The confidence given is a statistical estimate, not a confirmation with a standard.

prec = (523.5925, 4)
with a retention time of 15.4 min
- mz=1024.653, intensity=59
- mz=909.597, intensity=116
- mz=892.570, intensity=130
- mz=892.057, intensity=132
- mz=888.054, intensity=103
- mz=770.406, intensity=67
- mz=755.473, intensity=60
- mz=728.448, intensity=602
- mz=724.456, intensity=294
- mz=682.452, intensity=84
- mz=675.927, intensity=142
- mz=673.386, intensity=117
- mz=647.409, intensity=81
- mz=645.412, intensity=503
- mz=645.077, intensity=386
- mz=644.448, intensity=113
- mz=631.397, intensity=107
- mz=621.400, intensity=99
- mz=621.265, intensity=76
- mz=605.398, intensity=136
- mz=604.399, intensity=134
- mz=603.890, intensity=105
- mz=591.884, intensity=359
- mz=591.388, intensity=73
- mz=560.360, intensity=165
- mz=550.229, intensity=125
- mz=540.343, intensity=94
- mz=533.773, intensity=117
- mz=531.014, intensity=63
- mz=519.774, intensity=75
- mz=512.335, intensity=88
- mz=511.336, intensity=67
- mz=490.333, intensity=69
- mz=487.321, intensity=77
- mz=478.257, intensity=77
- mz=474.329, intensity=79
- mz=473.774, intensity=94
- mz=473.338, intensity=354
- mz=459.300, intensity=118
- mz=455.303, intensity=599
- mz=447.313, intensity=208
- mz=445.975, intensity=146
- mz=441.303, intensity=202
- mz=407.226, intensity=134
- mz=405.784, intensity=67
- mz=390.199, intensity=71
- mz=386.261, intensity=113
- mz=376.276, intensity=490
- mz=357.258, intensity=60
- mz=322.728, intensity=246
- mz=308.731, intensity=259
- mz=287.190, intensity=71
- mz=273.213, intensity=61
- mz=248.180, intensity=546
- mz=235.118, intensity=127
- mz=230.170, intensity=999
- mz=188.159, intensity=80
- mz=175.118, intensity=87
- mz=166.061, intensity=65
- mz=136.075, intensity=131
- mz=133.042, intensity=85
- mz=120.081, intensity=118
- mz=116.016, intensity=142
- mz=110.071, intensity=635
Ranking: {"[+229.1629]-GK[+229.1629]PPAPK[+229.1629]PASPK[+229.1629]": "high"}
Modified residues: a TMT 6/10/11-plex tag on the N-terminus, a TMT 6/10/11-plex tag on K2, a TMT 6/10/11-plex tag on K7 and a TMT 6/10/11-plex tag on K12 | Bond coverage: 9 of 11 | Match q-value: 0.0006 | Measured neutral mass: 2090.341 Da
Assignments: 376.276 (y1), 560.360 (y3), 631.397 (y4), 728.448 (y5), 591.884 (y7++), 675.927 (y9++), 724.456 (y10++), 287.190 (b1), 644.448 (b2), 322.728 (b2++), 909.597 (b5), 455.303 (b5++), 682.452 (b7++), 511.336 (b9+++), 540.343 (b10+++), 892.570 (b5-NH3), 230.170 (cleaved tag)

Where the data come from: Material from Homo sapiens was analysed. Sample conditions: material: vitreous humor. The proteins had been digested by trypsin. Fragmentation was carried out by HCD, with Orbitrap Exploris 480 as the instrument.